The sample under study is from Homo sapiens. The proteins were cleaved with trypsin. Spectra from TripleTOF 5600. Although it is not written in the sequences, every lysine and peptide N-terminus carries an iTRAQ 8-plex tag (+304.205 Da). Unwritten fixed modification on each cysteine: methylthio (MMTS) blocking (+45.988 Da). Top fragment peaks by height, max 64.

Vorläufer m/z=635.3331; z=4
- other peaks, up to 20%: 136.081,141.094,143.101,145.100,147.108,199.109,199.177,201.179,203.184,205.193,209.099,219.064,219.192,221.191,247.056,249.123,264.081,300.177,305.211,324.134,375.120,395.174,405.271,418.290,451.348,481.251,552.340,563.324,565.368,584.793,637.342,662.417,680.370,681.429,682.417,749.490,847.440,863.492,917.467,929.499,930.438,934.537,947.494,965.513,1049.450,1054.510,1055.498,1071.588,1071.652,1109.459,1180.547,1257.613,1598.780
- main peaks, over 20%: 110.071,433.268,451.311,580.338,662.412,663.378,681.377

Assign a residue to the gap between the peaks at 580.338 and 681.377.
The residue matching the gap of 101.039 is threonine (T), residue mass 101.048.

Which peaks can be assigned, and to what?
[(451.31, "y1"), (565.37, "y2"), (662.41, "y3"), (863.49, "y5"), (934.54, "y6"), (1071.59, "y7"), (433.27, "b1"), (580.34, "b2"), (681.38, "b3"), (1055.50, "b6"), (584.79, "y8-H2O^2+"), (563.32, "b2-NH3"), (663.38, "b3-H2O"), (930.44, "b14-NH3^2+"), (405.27, "a1"), (552.34, "a2"), (199.11, "internal-TP"), (219.06, "internal-PC-CO"), (247.06, "internal-PC"), (249.12, "internal-FT"), (110.07, "Imm-H"), (305.21, "intact tag")]

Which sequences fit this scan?
QFTPCQLLADHANSPNK
How sure: almost certain, 99%
Also possible: nothing close

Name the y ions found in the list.
y1, y2, y3, y5, y6 and y7.

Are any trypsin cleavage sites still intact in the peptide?
It has none.